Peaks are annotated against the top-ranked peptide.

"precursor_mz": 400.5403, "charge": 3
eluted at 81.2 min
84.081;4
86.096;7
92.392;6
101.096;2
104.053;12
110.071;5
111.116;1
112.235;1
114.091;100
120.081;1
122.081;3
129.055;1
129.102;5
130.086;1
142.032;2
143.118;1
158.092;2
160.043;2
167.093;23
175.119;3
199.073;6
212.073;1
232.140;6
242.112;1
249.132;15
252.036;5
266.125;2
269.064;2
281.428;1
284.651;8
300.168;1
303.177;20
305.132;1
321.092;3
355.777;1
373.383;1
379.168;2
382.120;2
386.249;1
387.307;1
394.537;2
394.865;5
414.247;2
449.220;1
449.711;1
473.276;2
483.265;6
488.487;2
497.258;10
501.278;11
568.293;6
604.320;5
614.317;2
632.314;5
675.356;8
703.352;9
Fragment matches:
mz,ion
303.18,y3+
249.13,y4++
104.05,immonium M
501.28,b5+
497.26,y4+
703.35,b7+
284.65,y5++
675.36,a7+
86.10,immonium L/I
568.29,y5+
232.14,y2+
483.27,b5-H2O+
632.31,b6+
110.07,immonium H
394.87,parent-NH3+++
604.32,a6+
175.12,y1+
394.54,parent-H2O+++
414.25,b4+
266.13,AH[Carbamidomethyl] internal
158.09,y1-NH3+
386.25,a4+
449.22,b8++
Possible peptides:
  RGSISMAH[Carbamidomethyl]AGR [0.45]
  RGSLSMAH[Carbamidomethyl]AGR [0.45]

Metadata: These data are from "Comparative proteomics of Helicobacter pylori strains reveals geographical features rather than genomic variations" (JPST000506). Recorded for this sample: organism: Helicobacter pylori. Proteolysis: trypsin.